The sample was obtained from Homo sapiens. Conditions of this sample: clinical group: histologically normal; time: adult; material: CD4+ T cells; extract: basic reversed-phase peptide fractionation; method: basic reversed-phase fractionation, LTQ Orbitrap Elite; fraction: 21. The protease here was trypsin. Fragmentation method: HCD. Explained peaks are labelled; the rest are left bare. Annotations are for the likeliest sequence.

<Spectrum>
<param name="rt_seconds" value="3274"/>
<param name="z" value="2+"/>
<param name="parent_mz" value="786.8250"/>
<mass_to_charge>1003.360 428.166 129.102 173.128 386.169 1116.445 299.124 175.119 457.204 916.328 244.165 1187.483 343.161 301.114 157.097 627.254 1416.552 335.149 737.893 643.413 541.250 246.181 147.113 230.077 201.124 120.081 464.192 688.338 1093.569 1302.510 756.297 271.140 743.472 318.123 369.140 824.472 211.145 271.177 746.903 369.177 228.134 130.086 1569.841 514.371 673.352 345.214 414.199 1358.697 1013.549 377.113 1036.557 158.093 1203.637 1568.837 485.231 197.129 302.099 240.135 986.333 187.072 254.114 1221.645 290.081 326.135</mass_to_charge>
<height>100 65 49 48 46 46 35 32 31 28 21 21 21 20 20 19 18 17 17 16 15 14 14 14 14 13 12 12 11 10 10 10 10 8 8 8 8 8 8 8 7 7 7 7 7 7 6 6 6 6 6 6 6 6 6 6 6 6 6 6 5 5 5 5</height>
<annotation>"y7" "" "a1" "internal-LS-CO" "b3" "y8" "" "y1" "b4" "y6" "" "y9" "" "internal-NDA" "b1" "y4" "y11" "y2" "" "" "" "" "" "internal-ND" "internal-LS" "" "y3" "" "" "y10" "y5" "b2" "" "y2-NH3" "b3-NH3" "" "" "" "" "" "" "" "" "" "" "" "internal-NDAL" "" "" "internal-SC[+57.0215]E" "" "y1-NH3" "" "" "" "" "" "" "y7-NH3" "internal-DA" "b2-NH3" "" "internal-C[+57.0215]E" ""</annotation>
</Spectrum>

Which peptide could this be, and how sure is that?
1. [+43.0058]-INDALSC[+57.0215]EYEC[+57.0215]R (confident, 99%)

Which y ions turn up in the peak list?
y1, y2, y3, y4, y5, y6, y7, y8, y9, y10 and y11.

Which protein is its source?
Protein FAM98B (FAM98B, Q52LJ0), residues 210 to 221.

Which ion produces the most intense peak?
What appears at m/z 1003.360 is y7, namely the last 7 residues (SCEYECR), charge 1+.

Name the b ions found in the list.
b1, b2, b3 and b4.